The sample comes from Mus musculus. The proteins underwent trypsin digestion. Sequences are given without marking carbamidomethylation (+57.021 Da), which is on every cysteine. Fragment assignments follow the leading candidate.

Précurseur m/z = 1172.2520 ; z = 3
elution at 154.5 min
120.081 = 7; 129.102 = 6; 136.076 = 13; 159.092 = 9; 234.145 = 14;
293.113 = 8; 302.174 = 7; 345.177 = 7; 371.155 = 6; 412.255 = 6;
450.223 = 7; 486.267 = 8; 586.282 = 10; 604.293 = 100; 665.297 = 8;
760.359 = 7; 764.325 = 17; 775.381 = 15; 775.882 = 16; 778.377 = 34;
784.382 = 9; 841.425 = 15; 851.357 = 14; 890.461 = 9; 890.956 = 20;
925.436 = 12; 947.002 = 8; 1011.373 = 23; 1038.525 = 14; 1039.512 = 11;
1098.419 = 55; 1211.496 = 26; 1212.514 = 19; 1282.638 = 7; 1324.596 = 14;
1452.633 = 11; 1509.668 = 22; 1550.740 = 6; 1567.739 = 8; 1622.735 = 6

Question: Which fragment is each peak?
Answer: y_2 (234.15), y_4 (450.22), y_6 (604.29), y_7 (764.33), y_8 (851.36), y_9 (1011.37), y_10 (1098.42), y_11 (1211.50), y_12 (1324.60), y_14 (1452.63), y_15 (1509.67), y_16 (1622.74), b_2 (293.11), b_6 (665.30), b_7 (778.38), b_8 (925.44), b_9 (1038.53), b_15 (1567.74), y_1-H2O (129.10), y_3-H2O (345.18), y_6-H2O (586.28), b_7-H2O (760.36), internal PGSE (371.16), Imm-F (120.08), Imm-Y (136.08), Imm-W (159.09)

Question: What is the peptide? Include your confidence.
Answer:
* YEFGPAIFIGWAGSALVLLGGALLSCSCPGSESK, probability 99%

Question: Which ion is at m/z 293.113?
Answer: Assignment for m/z 293.113: b_2, i.e. the first 2 residues (YE), charge 1+.